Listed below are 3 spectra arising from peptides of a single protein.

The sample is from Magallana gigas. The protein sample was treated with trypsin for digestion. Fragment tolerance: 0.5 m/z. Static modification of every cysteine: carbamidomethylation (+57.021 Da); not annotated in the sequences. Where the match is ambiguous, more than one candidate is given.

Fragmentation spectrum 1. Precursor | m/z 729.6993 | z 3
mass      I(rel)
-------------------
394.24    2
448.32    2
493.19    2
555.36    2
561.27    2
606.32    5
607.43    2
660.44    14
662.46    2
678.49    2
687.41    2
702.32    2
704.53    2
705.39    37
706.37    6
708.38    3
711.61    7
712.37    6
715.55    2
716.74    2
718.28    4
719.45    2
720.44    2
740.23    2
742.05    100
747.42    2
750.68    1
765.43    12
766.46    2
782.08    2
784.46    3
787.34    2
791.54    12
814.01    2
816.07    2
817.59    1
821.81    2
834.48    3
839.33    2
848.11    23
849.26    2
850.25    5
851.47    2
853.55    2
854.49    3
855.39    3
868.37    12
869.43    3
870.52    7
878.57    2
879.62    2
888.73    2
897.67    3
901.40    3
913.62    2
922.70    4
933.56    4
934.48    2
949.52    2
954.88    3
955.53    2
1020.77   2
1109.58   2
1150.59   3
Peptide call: DYDVLVYPICALGFLDWK
ID confidence: 0.99
Identified fragments: 742.05 y12 2+, 705.39 b6, 848.11 y14 2+, 660.44 y11 2+, 765.43 y6, 868.37 b7, 791.54 y13 2+, 870.52 b15 2+, 706.37 b6 isotope, 606.32 b5, 897.67 y15 2+, 708.38 y5, 869.43 b7 isotope, 766.46 y6 isotope, 814.01 b14 2+, 493.19 b4, 394.24 b3, 555.36 y9 2+, 607.43 b5 isotope

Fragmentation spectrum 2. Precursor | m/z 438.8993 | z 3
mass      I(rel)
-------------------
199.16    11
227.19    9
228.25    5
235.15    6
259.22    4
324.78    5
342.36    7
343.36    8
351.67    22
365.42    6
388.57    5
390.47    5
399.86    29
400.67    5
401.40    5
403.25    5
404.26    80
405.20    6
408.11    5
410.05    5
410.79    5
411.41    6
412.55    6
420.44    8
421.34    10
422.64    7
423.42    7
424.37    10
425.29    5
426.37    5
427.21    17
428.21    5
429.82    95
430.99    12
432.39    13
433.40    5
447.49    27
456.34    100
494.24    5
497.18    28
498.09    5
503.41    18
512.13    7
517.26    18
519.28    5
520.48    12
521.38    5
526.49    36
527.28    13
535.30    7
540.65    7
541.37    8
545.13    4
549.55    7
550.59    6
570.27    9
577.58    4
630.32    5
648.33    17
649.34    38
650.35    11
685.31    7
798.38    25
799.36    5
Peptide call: ARINDDLIPCK
ID confidence: 0.99
Identified fragments: 456.34 b8 2+, 404.26 y3, 399.86 b7 2+, 447.49 b8-H2O 2+, 798.38 b7, 517.26 y4, 427.21 a4, 570.27 b5, 685.31 b6, 405.20 y3 isotope, 630.32 y5, 799.36 b7 isotope

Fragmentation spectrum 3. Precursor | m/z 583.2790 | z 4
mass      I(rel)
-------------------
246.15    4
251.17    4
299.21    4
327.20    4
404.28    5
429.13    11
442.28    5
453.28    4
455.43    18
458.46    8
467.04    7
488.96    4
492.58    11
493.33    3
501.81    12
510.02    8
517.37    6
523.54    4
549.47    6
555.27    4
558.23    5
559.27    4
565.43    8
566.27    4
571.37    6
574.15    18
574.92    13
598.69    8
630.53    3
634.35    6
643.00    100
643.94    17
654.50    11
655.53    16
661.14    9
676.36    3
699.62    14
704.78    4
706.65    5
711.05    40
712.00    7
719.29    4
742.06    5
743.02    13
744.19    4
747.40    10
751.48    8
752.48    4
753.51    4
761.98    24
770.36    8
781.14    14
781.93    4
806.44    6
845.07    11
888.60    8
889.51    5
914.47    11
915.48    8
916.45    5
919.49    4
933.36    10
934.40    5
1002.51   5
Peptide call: CGSHLSGAYIPYDCKEFVVK
ID confidence: 0.99
Identified fragments: 643.00 y10 2+, 711.05 b13 2+, 455.43 y7 2+, 699.62 y11 2+ or b7, 781.14 y12 2+, 845.07 y14 2+, 429.13 y10 3+, 492.58 y4, 933.36 b9, 888.60 y15 2+, 934.40 b9 isotope, 442.28 b4

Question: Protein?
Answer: Natterin-4 (CGI_10014616, K1P329).

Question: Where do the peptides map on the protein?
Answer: CGSHLSGAYIPYDCKEFVVK (44-63), DYDVLVYPICALGFLDWK (64-81), ARINDDLIPCK (104-114).

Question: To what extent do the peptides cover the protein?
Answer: Of 145 residues, they cover 49 (34%).